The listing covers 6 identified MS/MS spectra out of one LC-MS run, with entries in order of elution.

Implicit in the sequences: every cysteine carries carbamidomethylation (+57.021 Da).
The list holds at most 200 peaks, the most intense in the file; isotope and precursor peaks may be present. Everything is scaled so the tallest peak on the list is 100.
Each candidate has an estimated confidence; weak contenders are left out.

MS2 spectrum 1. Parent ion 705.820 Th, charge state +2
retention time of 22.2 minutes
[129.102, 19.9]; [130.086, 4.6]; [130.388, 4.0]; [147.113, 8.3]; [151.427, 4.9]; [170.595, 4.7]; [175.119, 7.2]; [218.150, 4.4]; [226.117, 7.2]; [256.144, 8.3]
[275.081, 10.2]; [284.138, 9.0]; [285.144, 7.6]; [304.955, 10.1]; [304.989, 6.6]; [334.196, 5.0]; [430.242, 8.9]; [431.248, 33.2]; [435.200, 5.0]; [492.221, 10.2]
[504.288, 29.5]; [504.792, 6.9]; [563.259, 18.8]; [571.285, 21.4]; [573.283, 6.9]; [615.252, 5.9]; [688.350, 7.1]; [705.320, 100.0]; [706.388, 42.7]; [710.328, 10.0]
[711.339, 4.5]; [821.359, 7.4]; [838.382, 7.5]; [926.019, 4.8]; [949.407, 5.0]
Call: GSVSNQQFAGGCAK
Est. probability: 99%
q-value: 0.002
Protein's organism: Mus musculus
Measured neutral mass: 1409.625 Da
Assignments:
129.102: y_1-H2O
130.086: y_1-NH3
147.113: y_1
218.150: y_2
226.117: b_3-H2O
275.081: internal GGC
435.200: y_4
492.221: y_5
563.259: y_6
710.328: y_7
821.359: y_8-NH3
838.382: y_8
949.407: y_9-NH3

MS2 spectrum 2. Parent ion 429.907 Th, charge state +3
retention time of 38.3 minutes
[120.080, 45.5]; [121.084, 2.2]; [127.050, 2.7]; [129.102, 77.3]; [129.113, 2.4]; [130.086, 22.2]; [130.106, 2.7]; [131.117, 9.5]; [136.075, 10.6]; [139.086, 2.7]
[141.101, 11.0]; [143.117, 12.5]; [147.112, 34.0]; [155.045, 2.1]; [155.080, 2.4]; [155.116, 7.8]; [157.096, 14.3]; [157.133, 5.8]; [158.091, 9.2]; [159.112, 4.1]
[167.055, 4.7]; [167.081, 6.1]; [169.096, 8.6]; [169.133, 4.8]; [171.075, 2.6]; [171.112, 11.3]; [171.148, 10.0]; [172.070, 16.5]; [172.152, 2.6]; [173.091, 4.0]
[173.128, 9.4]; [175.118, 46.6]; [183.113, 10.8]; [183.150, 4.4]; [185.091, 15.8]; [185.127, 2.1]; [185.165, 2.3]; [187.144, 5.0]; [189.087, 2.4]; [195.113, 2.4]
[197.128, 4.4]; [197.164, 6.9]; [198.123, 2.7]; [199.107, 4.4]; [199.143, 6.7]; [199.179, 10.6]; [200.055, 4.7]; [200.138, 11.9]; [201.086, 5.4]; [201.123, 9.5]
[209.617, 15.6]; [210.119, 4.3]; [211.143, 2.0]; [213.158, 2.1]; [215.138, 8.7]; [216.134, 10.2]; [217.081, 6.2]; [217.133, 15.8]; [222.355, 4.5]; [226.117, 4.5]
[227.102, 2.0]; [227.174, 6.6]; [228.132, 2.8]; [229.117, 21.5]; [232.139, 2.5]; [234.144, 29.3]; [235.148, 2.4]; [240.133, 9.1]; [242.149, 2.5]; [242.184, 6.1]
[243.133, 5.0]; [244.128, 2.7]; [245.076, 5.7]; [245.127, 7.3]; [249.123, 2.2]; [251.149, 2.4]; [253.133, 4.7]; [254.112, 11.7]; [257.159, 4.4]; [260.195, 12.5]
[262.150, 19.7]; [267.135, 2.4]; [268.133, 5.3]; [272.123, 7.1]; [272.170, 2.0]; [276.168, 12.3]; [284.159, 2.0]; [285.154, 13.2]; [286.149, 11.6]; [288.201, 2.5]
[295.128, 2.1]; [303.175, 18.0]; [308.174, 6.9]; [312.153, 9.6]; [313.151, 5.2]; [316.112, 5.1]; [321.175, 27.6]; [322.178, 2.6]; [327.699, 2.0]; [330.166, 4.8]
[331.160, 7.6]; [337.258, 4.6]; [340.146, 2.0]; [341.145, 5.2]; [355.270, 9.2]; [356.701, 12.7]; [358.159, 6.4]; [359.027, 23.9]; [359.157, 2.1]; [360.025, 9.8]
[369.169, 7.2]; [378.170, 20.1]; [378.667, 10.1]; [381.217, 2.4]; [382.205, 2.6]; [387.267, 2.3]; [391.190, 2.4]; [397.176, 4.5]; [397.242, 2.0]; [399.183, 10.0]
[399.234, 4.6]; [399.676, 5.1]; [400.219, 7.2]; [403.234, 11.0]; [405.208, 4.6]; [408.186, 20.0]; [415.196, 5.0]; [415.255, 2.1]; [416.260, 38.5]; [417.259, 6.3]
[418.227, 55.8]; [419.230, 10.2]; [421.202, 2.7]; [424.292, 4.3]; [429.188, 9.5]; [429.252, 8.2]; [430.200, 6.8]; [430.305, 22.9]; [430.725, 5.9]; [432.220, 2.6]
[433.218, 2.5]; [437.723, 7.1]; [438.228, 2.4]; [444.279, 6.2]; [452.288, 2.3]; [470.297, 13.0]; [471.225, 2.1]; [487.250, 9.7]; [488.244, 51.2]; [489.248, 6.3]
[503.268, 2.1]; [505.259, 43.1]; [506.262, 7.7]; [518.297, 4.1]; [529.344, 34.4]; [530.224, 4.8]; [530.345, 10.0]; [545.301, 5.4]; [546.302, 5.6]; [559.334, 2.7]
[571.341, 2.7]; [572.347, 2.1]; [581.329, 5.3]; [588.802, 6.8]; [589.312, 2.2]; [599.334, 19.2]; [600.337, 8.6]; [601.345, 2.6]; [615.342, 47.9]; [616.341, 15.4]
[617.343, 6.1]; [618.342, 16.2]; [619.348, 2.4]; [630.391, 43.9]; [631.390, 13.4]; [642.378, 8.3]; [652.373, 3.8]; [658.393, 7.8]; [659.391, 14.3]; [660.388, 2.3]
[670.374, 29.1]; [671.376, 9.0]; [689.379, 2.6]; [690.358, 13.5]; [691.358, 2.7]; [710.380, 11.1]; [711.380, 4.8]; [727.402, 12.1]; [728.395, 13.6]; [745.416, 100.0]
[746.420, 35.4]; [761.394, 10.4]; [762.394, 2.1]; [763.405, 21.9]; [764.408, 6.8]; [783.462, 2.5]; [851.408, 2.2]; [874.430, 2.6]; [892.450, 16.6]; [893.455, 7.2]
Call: KLLDEALSPSSK
Est. probability: 99%
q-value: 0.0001
Protein's organism: Mus musculus
Measured neutral mass: 1286.699 Da
Assignments:
129.102: y_1-H2O
130.086: y_1-NH3
130.106: y_1-H2O 13C
147.112: y_1
169.133: b_3-H2O++
209.617: y_4++
210.119: y_4++ 13C
216.134: y_2-H2O
234.144: y_2
235.148: y_2 13C
242.184: b_2
244.128: y_5-H2O++
253.133: y_5++
254.112: internal SPS-H2O
272.123: internal SPS
316.112: internal DEA
321.175: y_3
322.178: y_3 13C
337.258: b_3-H2O
340.146: internal LDE-H2O
355.270: b_3
358.159: internal LDE
359.157: internal SPSS
400.219: y_4-H2O
418.227: y_4
419.230: y_4 13C
452.288: b_4-H2O
470.297: b_4
487.250: y_5-H2O
505.259: y_5
506.262: y_5 13C
571.341: a_5
572.347: a_5 13C
581.329: b_5-H2O
599.334: b_5
600.337: b_5 13C
601.345: b_5 13C2
618.342: y_6
619.348: y_6 13C
642.378: a_6
670.374: b_6
671.376: b_6 13C
689.379: y_7
783.462: b_7

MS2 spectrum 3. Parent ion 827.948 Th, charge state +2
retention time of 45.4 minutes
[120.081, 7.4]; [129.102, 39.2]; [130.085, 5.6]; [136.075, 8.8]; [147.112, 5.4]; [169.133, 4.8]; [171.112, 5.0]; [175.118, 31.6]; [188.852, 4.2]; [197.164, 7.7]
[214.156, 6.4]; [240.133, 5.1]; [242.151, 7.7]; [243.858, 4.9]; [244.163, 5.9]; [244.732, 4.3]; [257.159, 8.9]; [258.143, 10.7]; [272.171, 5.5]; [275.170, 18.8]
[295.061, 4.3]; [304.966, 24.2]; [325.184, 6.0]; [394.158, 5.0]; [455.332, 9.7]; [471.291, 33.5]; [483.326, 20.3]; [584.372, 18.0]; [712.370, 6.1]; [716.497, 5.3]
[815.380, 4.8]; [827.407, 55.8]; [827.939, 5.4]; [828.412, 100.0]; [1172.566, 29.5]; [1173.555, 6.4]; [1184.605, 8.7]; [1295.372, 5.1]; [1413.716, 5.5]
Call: KLGALPDSSSDLPVQK
Est. probability: 90%
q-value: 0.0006
Protein's organism: Mus musculus
Measured neutral mass: 1653.881 Da
Assignments:
129.102: y_1-H2O
130.085: y_1-NH3
147.112: y_1
242.151: internal LGA
257.159: y_2-H2O
258.143: y_2-NH3
275.170: y_2
325.184: internal PVQ
455.332: a_5
471.291: y_4
483.326: b_5
584.372: y_5
1172.566: y_11
1184.605: b_12
1413.716: y_14

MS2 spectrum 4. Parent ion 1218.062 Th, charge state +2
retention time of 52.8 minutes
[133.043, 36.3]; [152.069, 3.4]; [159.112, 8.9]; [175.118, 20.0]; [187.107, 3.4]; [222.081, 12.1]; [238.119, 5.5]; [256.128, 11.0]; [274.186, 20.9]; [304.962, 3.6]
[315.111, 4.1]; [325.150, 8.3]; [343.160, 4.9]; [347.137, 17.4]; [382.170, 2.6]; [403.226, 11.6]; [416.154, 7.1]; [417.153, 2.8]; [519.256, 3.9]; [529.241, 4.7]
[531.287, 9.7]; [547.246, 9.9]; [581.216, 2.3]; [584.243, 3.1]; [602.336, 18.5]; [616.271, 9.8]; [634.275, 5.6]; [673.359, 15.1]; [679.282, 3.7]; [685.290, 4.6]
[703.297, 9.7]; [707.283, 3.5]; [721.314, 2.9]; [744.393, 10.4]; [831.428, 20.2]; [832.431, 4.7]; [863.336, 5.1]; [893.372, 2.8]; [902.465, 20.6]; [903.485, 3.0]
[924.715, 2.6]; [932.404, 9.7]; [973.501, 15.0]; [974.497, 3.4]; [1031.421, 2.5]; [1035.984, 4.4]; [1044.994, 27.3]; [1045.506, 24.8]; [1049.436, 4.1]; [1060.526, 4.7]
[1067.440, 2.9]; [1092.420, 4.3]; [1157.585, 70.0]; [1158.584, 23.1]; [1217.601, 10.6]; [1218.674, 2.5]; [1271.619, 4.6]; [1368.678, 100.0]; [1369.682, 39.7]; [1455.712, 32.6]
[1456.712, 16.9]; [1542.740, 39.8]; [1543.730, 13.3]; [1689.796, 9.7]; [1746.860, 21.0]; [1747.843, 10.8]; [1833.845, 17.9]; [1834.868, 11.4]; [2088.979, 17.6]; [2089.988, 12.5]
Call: SVCPGTSGFSSPNPSAASAAAQEVR
Est. probability: 99%
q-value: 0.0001
Protein's organism: Mus musculus
Measured neutral mass: 2434.109 Da
Assignments:
133.043: immonium C(cam)
159.112: a_2
175.118: y_1
187.107: b_2
238.119: internal PGT-H2O
256.128: internal PGT
274.186: y_2
315.111: internal CPG
343.160: internal PGTS
347.137: b_3
403.226: y_3
416.154: internal CPGT
417.153: internal CPGT 13C
531.287: y_4
547.246: internal PGTSGF
584.243: b_6-H2O
673.359: y_6
744.393: y_7
831.428: y_8
832.431: y_8 13C
893.372: b_9
902.465: y_9
973.501: y_10
974.497: y_10 13C
1035.984: y_22-H2O++
1044.994: y_22++
1049.436: b_11-H2O
1060.526: y_11
1067.440: b_11
1157.585: y_12
1158.584: y_12 13C
1271.619: y_13
1368.678: y_14
1369.682: y_14 13C
1455.712: y_15
1456.712: y_15 13C
1542.740: y_16
1689.796: y_17
1833.845: y_19
2088.979: y_22
2089.988: y_22 13C

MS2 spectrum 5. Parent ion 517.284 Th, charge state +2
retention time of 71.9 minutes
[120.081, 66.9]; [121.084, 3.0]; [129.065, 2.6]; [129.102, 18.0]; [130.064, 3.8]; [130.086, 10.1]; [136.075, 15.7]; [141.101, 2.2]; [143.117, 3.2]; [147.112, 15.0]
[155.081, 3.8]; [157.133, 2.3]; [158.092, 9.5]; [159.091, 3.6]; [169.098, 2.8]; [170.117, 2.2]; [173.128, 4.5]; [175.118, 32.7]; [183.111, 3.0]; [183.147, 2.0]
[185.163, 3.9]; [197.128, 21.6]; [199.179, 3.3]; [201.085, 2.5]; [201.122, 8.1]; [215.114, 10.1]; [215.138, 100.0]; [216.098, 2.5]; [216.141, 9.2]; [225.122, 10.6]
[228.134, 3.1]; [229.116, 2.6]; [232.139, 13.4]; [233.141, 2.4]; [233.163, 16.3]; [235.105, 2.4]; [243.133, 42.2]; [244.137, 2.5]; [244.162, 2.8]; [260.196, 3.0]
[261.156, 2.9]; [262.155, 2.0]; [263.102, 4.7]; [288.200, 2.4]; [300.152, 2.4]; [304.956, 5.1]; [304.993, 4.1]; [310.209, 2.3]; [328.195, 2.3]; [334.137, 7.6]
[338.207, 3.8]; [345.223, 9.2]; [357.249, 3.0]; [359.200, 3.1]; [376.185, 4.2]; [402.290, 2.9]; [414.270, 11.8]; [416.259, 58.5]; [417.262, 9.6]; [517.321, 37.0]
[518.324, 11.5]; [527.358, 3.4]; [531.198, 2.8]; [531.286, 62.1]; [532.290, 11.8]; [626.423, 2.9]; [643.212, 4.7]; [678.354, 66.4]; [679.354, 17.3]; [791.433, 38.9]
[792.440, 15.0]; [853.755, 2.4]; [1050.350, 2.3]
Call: ELLFDAIGR
Est. probability: 99%
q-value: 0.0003
Protein's organism: Mus musculus
Measured neutral mass: 1032.553 Da
Assignments:
120.081: immonium F
121.084: immonium F 13C
158.092: y_1-NH3
175.118: y_1
215.114: y_2-NH3
215.138: a_2
216.141: a_2 13C
225.122: b_2-H2O
232.139: y_2
233.141: y_2 13C
235.105: internal FD-CO
243.133: b_2
244.137: b_2 13C
263.102: internal FD
300.152: internal DAI
328.195: y_3-NH3
334.137: internal FDA
338.207: b_3-H2O
345.223: y_3
376.185: internal LFD
416.259: y_4
417.262: y_4 13C
531.286: y_5
532.290: y_5 13C
678.354: y_6
679.354: y_6 13C
791.433: y_7
792.440: y_7 13C

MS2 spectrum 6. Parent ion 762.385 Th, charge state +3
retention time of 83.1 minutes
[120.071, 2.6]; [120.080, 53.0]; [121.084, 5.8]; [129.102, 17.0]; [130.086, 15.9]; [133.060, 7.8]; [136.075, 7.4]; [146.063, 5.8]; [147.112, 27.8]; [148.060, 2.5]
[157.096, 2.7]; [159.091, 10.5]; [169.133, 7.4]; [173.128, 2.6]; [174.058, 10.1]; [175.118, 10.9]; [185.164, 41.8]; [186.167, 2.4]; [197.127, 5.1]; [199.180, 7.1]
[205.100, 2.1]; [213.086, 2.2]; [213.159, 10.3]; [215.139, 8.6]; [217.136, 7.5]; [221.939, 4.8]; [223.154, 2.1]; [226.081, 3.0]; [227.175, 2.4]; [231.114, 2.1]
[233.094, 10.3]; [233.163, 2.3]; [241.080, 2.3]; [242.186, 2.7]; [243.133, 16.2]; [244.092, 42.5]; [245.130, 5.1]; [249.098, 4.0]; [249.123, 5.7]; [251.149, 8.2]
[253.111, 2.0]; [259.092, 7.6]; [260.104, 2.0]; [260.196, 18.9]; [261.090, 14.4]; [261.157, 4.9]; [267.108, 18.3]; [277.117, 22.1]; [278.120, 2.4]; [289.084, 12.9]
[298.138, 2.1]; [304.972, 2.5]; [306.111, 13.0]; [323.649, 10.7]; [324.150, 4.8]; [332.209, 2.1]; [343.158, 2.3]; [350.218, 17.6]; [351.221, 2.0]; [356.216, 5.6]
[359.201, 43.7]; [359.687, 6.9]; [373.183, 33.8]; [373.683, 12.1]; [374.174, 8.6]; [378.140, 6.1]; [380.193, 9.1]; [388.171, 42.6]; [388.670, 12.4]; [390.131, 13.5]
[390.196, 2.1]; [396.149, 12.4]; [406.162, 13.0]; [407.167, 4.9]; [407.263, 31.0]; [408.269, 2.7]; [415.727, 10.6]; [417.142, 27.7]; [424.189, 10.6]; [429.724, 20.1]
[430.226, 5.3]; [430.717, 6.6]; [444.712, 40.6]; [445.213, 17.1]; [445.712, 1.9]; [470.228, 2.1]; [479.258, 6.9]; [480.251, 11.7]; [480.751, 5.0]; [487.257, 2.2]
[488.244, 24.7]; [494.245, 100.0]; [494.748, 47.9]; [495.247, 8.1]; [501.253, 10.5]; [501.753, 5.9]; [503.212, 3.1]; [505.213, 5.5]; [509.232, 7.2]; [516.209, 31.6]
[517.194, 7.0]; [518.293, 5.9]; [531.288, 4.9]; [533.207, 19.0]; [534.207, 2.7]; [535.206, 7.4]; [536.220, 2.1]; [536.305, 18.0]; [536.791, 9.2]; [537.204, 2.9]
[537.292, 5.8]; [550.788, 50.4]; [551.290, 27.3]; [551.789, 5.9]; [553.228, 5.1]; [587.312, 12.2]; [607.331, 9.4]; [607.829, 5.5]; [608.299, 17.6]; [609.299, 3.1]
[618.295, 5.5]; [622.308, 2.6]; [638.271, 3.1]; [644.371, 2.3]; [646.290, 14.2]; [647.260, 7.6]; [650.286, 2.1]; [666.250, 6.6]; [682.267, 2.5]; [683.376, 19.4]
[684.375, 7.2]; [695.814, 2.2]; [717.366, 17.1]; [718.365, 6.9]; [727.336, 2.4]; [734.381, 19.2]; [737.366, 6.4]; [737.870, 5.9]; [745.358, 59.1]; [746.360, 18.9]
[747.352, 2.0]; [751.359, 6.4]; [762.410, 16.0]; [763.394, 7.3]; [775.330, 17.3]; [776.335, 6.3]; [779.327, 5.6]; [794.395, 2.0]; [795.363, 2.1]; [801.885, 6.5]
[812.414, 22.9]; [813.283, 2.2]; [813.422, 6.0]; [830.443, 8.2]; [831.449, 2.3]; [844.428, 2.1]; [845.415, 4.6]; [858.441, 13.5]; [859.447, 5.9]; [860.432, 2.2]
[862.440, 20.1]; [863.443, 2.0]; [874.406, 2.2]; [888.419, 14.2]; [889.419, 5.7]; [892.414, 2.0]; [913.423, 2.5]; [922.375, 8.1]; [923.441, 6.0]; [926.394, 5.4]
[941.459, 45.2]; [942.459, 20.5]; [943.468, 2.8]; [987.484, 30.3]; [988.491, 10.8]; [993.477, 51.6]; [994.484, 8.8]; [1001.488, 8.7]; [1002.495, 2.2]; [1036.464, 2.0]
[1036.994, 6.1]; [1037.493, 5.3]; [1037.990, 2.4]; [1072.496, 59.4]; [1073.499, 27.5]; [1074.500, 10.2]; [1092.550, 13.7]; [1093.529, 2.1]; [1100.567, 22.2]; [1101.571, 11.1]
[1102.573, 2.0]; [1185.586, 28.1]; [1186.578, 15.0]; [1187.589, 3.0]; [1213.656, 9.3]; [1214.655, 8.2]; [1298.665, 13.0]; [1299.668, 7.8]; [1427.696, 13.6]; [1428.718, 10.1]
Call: VLHEEHIELLMEEFEFLK
Est. probability: 99%
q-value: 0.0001
Protein's organism: Mus musculus
Measured neutral mass: 2284.133 Da
Assignments:
120.080: immonium F
121.084: immonium F 13C
129.102: y_1-H2O
130.086: y_1-NH3
147.112: y_1
185.164: a_2
186.167: a_2 13C
199.180: internal LL-CO
213.159: b_2
215.139: internal IE-CO
217.136: internal LM-CO
223.154: internal LH-CO
227.175: internal LL
233.094: internal ME-CO
233.163: internal FL-CO
241.080: internal EE-H2O
242.186: y_2-H2O
243.133: internal IE
245.130: internal LM
249.098: internal HE-H2O
249.123: internal EF-CO
251.149: internal LH
259.092: internal EE
260.196: y_2
261.090: internal ME
261.157: internal FL
267.108: internal HE
277.117: internal EF
278.120: internal EF 13C
332.209: b_3-H2O
350.218: b_3
351.221: b_3 13C
356.216: internal IEL
373.183: b_6++
373.683: b_6++ 13C
374.174: internal LME
378.140: internal HEE-H2O
380.193: internal LHE
390.131: internal MEE
396.149: internal HEE
407.263: y_3
408.269: y_3 13C
429.724: b_7++
430.226: b_7++ 13C
479.258: b_4
487.257: internal ELLM
494.245: b_8++
494.748: b_8++ 13C
495.247: b_8++ 13C2
503.212: internal LMEE
509.232: internal LHEE
518.293: y_4-H2O
533.207: internal HEEH
534.207: internal HEEH 13C
536.305: y_4
550.788: b_9++
551.290: b_9++ 13C
551.789: b_9++ 13C2
553.228: internal EFEF
607.331: b_10++
607.829: b_10++ 13C
608.299: b_5
609.299: b_5 13C
683.376: y_5
684.375: y_5 13C
717.366: a_6
718.365: a_6 13C
737.366: b_12++
737.870: b_12++ 13C
745.358: b_6
746.360: b_6 13C
801.885: b_13++
812.414: y_6
813.422: y_6 13C
830.443: a_7
831.449: a_7 13C
858.441: b_7
859.447: b_7 13C
923.441: y_7-H2O
941.459: y_7
942.459: y_7 13C
943.468: y_7 13C2
987.484: b_8
988.491: b_8 13C
1036.994: y_16++
1037.493: y_16++ 13C
1037.990: y_16++ 13C2
1072.496: y_8
1073.499: y_8 13C
1074.500: y_8 13C2
1093.529: y_17++
1100.567: b_9
1101.571: b_9 13C
1102.573: b_9 13C2
1185.586: y_9
1213.656: b_10
1214.655: b_10 13C
1298.665: y_10
1299.668: y_10 13C
1427.696: y_11

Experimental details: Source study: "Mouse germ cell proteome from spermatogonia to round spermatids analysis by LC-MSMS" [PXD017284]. Species: Mus musculus. The sample: material: male germ cells; fraction: fraction 2. Proteins were cut into peptides with trypsin. Recorded with HCD fragmentation (instrument: Q Exactive HF).